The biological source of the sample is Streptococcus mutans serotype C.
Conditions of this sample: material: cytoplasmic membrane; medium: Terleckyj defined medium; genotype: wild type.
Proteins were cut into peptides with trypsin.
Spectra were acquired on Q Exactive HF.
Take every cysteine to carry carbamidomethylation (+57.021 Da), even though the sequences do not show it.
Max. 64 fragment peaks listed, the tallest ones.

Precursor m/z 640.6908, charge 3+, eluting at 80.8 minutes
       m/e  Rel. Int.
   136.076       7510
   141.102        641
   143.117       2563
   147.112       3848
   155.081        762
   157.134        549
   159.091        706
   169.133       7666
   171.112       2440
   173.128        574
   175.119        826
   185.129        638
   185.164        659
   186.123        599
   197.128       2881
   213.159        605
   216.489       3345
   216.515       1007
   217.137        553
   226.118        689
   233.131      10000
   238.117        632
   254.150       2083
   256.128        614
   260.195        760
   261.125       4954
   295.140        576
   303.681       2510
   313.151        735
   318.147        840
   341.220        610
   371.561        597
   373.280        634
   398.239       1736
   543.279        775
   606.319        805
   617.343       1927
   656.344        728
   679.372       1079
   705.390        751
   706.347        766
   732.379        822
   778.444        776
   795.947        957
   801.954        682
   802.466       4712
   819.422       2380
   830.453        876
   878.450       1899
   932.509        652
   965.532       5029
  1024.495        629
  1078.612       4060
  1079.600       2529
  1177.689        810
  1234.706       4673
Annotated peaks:
* 136.076 = imm(Y)
* 143.117 = internal LG-28
* 147.112 = y1
* 155.081 = internal GP
* 171.112 = internal LG
* 185.164 = internal VL-28
* 186.123 = internal GK
* 197.128 = b2-64
* 213.159 = internal VL
* 233.131 = a2
* 238.117 = internal GPT-18
* 254.150 = b3-64
* 256.128 = internal GPT
* 260.195 = y2
* 261.125 = b2
* 313.151 = internal GPTG
* 318.147 = b3
* 373.280 = y3
* 617.343 = y5
* 679.372 = b8-64
* 778.444 = b9-64
* 801.954 = y15(2+)
* 802.466 = y7
* 830.453 = y16(2+)
* 965.532 = y8
* 1078.612 = y9
* 1177.689 = y10
* 1234.706 = y11
Putative peptide: M(+15.99)LGPTGIGVLYGKEDILK, 99%
Elemental formula: C87H146N20O26S | Theoretical neutral mass: 1919.0438 Da | Share of listed intensity explained: 65% | Species: Streptococcus mutans